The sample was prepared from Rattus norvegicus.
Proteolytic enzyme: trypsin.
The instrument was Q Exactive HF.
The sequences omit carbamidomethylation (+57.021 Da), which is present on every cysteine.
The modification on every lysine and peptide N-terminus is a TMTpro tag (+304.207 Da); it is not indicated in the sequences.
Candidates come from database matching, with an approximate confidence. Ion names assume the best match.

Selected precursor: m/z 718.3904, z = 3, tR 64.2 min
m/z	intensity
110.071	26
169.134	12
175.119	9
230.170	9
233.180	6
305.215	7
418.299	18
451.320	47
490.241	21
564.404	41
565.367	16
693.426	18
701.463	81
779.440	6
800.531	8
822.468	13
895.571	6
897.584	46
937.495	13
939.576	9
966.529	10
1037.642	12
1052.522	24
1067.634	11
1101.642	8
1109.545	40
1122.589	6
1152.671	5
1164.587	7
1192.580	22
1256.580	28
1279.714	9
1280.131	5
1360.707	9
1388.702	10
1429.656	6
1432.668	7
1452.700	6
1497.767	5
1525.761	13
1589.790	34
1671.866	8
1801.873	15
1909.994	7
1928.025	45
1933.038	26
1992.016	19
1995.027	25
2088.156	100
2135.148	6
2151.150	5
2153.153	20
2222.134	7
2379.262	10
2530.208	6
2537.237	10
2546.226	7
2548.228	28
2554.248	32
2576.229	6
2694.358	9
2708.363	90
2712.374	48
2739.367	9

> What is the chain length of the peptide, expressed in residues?
It has 13 residues.

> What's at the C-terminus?
Lysine (K)

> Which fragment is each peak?
immonium H 110.071
intact tag 305.215
b1 418.299
y1 451.320
y2 564.404
b2 565.367
b3 693.426
y3 701.463
y4 800.531
b4 822.468
y5 897.584
b5 937.495
y7-CH4SO 1037.642
b6 1052.522
y7 1101.642
b7 1109.545
y8-CH4SO 1152.671
b8-CH4SO 1192.580
b8 1256.580
b10-CH4SO 1388.702
b10 1452.700
b11-CH4SO 1525.761
y12-CH4SO 1671.866
parent 2153.153

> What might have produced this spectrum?
LFQEDN[Deamidated]GM[Oxidation]PVHLK (very high, 99%)

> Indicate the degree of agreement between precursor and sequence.
Compared with the calculated m/z (718.3901), the error amounts to +0.5 ppm.

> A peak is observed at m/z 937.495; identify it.
The annotation at m/z 937.495 is b5, which stands for the first 5 residues (LFQED), charge 1+.

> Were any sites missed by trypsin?
It has none.